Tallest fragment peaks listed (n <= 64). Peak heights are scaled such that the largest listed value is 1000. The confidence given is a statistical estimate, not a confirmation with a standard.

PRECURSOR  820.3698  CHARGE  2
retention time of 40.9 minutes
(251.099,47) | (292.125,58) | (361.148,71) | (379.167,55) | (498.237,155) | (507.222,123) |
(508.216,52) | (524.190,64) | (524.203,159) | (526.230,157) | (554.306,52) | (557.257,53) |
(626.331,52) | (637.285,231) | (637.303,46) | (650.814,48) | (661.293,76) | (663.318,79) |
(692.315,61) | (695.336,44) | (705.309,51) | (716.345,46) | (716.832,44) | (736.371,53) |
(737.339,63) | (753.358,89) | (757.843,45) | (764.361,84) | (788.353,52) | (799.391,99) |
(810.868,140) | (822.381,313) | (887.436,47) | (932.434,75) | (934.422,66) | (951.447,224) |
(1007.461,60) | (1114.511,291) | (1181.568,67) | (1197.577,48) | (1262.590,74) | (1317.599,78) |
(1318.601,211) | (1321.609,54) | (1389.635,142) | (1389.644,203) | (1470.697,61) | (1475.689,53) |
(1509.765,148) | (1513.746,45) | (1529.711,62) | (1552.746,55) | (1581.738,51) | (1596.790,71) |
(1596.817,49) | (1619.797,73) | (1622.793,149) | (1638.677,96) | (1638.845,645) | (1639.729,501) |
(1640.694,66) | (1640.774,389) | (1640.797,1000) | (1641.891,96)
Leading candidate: SYAGFYQSVIDDM[Oxidation]K
Posterior probability: 0.99
Elemental formula: C73H106N16O25S
Mass error: +0.9 ppm
Explained intensity: 29%
Stretches of unproven order: S1-Y2, G4-F5, Q7-V9, D11-K14
Annotated peaks: 361.148 [b4-H2O], 498.237 [a5], 508.216 [b5-H2O], 524.203 [y4], 526.230 [b5], 637.285 [y5], 934.422 [y8-NH3], 951.447 [y8], 1114.511 [y9], 1197.577 [y10-CH4SO], 1318.601 [y11], 1389.635 [y12], 1639.729 [precursor]

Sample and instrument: The sample under study is from Chryseobacterium nematophagum. The sample: material: culture supernatant (secreted proteins); time: overnight culture; extract: TCA precipitation. Digestion protease: trypsin. The experiment used timsTOF HT as its mass spectrometer.